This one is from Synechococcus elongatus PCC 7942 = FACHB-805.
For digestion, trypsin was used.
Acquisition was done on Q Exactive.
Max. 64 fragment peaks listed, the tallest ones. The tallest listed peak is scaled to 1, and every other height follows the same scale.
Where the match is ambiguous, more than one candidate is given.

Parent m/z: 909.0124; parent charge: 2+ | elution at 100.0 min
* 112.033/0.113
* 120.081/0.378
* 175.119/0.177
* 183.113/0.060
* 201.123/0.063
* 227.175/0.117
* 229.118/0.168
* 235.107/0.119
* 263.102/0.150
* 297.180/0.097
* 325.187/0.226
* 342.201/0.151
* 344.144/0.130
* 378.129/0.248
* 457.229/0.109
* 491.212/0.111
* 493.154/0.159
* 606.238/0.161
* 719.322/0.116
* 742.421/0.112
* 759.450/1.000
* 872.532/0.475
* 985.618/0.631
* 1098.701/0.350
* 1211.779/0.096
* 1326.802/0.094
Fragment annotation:
175.12  y1
759.45  y6
872.53  y7
985.62  y8
1098.70  y9
1211.78  y10
1326.80  y11
229.12  b2
491.21  b4
606.24  b5
719.32  b6
742.42  y6-17
201.12  a2
227.18  int LL
235.11  int DF-28
263.10  int DF
325.19  int PVQ
342.20  int DLL
344.14  int DDL
378.13  int DFD
457.23  int DDLL
493.15  int DFDD
120.08  imm. F
Peptide matches:
- LDFDDLLLIPVQLFR - very high
Mods: none; Theoretical neutral mass: 1816.0135 Da; Matched intensity: 95%; Precursor neutral mass: 1816.010 Da; Order not fixed by the main ion series: L1-D2, F3-D4, P10-F14